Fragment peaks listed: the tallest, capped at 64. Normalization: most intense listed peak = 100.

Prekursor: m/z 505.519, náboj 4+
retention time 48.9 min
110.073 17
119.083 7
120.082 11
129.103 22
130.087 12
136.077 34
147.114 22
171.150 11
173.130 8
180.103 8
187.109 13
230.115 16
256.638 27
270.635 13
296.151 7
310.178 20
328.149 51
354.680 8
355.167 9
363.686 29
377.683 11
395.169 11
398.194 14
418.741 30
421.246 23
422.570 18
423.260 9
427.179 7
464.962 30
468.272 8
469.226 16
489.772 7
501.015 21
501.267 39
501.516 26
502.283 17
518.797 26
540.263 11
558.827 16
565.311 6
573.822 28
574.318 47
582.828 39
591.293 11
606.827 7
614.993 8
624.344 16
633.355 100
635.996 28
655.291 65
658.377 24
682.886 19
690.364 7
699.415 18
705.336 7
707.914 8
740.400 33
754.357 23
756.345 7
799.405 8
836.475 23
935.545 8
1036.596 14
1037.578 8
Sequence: LM(ox)HAADVTQTVHYLLYK
Assignment confidence: 99%
PTMs: oxidation on M2
Intensity explained: 74%
Species: Homo sapiens
Annotated peaks:
110.073 → H immonium
129.103 → y1-H2O
130.087 → y1-NH3
136.077 → Y immonium
147.114 → y1
230.115 → int TQ
270.635 → b5^2
310.178 → y2
328.149 → b6^2
377.683 → b7^2
395.169 → int HAAD
418.741 → y6^2
422.570 → y10^3
423.260 → y3
427.179 → int M(ox)HAA
468.272 → y7^2
469.226 → b4
501.015 → precursor-H2O^4
501.267 → precursor-NH3^4
501.516 → precursor-NH3^4 iso1
518.797 → y8^2
540.263 → b5
573.822 → y9-H2O^2
574.318 → y9-NH3^2
582.828 → y9^2
591.293 → b6-CH4SO
624.344 → y10-H2O^2
633.355 → y10^2
635.996 → y16^3
655.291 → b6
682.886 → y11^2
690.364 → b7-CH4SO
699.415 → y5
740.400 → y12^2
754.357 → b7
836.475 → y6
935.545 → y7
1036.596 → y8

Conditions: Species: Homo sapiens. Fragmented by HCD.